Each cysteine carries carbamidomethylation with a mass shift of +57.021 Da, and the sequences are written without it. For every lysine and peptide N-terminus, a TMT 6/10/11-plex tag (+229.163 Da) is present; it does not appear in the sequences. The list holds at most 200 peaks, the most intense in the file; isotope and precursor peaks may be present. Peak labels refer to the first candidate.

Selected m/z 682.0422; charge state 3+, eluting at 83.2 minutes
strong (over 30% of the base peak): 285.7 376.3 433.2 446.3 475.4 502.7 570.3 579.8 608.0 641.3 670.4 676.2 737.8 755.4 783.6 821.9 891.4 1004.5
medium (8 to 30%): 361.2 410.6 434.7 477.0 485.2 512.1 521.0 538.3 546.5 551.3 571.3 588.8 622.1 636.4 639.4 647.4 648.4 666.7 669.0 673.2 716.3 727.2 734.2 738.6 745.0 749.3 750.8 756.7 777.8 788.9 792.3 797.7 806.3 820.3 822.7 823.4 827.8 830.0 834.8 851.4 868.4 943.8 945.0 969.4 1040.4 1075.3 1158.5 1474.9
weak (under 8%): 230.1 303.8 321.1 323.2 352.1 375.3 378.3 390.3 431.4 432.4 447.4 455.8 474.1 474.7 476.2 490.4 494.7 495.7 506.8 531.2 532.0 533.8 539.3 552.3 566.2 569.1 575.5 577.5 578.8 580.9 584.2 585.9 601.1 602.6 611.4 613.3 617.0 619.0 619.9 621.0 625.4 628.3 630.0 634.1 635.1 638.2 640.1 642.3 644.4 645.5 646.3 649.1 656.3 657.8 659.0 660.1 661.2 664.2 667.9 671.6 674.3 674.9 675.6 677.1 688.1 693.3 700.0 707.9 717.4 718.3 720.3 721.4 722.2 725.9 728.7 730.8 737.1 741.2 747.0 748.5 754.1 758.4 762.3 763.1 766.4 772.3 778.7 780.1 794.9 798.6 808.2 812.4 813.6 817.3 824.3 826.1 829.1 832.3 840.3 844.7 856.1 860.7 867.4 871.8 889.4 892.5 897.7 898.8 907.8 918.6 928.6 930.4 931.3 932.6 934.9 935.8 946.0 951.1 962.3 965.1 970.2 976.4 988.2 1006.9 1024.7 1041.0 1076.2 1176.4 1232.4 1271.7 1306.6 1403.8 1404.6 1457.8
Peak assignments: y1 at 376.3, y2 at 433.2, y3 at 570.3, y3²⁺ at 285.7, y4 at 641.3, y5 at 755.4, y6 at 868.4, y7²⁺ at 485.2, y8²⁺ at 521.0, y11²⁺ at 648.4, y14²⁺ at 827.8, b4 at 749.3, b5 at 820.3, b6 at 891.4, b6²⁺ at 446.3, b7 at 1004.5, b7²⁺ at 502.7, b8²⁺ at 538.3, b9²⁺ at 588.8, b12²⁺ at 737.8, b13²⁺ at 806.3, b14²⁺ at 834.8, y6-NH3 at 851.4, y11-H2O²⁺ at 639.4, b9-H2O²⁺ at 579.8, b10-H2O²⁺ at 636.4, precursor-H2O³⁺ at 676.2, y3 isotope at 571.3, y4 isotope at 642.3, b6 isotope at 892.5
Call: CMLDAALATLNAHGK - almost certain, 99%
Monoisotopic mass: 2043.1011 Da; Precursor error: +1.8 ppm; Cleavages seen: 12 of 14; Source protein: Stalled ribosome sensor GCN1 (Gcn1, E9PVA8); Protein positions: 1275-1289; Organism: Mus musculus; Order not shown by the fragments: M2-D4

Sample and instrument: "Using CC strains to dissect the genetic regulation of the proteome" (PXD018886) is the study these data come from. Sample from Mus musculus. The sample: material: liver; strain: Collaborative Cross inbred strains (mixed); mixed: 10 Collaborative Cross mice of both sexes plus pooled reference channel. Digestion: trypsin. Acquisition: CID on Orbitrap Fusion Lumos. The fragment scans are low resolution (about ±0.5 m/z).